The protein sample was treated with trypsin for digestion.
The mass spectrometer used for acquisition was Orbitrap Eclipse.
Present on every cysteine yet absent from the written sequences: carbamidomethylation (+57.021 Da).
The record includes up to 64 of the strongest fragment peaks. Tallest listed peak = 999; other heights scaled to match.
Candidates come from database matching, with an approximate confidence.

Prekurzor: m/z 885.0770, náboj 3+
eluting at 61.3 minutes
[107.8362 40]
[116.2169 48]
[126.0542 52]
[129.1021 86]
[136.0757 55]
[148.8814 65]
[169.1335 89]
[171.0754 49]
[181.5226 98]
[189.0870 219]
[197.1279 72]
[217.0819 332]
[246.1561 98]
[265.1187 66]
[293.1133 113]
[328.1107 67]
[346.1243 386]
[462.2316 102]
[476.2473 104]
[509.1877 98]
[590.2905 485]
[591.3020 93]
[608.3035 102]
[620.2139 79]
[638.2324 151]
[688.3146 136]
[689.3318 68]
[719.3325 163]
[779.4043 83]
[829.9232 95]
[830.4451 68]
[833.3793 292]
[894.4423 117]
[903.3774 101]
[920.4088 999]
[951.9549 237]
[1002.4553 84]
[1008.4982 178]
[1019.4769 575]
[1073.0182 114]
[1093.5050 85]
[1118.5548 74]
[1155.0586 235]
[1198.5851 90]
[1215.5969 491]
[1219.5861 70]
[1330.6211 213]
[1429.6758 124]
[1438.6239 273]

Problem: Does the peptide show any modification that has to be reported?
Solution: No, none.

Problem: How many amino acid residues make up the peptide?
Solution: Residues: 24.

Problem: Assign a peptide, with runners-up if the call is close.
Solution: SEEYEIDETKVDPVVSNEGASEAR (near certain)

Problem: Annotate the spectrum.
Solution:
136.08 Imm-Y
169.13 int PV-CO
189.09 a2
197.13 int PV
217.08 b2
246.16 y2
265.12 int EY-CO
293.11 int EY
328.11 b3-H2O
346.12 b3
462.23 y4
509.19 b4
590.29 y6
608.30 y12++
638.23 b5
719.33 y7
779.40 y15++
829.92 y16++
833.38 y8
894.44 y17++
903.38 y9-NH3
920.41 y9
951.95 y18++
1002.46 y10-NH3
1008.50 y19++
1019.48 y10
1073.02 y20++
1118.55 y11
1215.60 y12
1330.62 y13
1438.62 b12

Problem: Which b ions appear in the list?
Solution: b2, b3, b4, b5 and b12.

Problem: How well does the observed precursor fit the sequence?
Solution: The mass error is +2.0 ppm, as the calculated m/z is 885.0752.